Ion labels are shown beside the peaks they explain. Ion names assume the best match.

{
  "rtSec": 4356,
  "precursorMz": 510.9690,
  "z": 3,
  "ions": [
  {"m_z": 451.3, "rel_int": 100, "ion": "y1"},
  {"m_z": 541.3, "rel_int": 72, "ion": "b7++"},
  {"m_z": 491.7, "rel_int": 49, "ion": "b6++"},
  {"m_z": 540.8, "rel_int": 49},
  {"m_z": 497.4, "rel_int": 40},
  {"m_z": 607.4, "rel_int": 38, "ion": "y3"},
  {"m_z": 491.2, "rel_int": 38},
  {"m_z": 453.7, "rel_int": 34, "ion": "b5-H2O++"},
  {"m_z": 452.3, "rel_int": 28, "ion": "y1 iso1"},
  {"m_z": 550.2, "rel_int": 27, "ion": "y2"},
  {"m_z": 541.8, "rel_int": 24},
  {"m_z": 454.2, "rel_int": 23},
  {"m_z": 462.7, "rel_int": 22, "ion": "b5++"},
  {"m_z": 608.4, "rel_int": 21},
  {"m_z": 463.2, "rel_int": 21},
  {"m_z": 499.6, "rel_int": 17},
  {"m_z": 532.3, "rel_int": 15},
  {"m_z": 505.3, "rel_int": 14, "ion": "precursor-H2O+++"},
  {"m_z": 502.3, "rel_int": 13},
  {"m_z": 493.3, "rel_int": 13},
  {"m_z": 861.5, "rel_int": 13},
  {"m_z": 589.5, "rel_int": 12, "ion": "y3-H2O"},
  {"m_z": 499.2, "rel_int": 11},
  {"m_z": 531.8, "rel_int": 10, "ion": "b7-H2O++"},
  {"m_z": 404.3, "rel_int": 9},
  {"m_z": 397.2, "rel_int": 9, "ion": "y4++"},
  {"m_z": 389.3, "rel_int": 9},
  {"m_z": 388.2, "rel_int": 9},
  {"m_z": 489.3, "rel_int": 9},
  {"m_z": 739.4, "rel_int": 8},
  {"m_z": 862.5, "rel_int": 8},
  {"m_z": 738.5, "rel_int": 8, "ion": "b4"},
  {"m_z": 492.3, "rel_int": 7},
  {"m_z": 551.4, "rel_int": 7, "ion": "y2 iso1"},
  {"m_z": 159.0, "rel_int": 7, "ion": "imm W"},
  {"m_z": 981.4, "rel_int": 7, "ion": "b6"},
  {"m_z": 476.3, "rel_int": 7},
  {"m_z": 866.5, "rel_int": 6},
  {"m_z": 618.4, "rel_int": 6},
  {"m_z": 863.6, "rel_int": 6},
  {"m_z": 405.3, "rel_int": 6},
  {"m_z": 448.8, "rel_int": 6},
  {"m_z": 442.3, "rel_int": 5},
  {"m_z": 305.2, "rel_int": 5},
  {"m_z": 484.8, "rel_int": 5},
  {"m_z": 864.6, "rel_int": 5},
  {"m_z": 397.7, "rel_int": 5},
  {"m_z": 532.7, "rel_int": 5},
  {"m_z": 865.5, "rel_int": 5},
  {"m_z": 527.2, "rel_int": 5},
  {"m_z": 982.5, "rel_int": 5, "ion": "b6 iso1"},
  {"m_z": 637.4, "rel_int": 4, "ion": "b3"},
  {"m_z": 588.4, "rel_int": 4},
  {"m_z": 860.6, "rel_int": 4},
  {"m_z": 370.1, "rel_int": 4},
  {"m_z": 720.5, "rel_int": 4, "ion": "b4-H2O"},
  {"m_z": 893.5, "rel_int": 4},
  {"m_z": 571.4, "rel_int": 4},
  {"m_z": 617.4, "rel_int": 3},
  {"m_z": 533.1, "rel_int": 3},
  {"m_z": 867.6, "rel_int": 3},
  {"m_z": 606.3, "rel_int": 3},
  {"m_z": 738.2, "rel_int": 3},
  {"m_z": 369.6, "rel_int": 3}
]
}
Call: (tmtpro)-GFQTWGVK(tmtpro)
Reliability: high
Mods: a TMTpro tag on the N-terminus and a TMTpro tag on K8
Formula: C60[13C]14H113N13[15N]4O17
Backbone bonds with an ion: 5 of 7
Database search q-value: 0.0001
Neutral mass: 1529.885 Da

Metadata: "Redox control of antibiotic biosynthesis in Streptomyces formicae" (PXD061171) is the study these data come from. The sample derives from Streptomyces formicae. Recorded for this sample: material: whole-cell biomass; medium: SFM agar; time: 5 days growth. Enzyme used for proteolysis: trypsin. Acquisition details: instrument Orbitrap Eclipse, fragmentation CID. Low-resolution MS/MS; allow 0.5 m/z on fragment masses.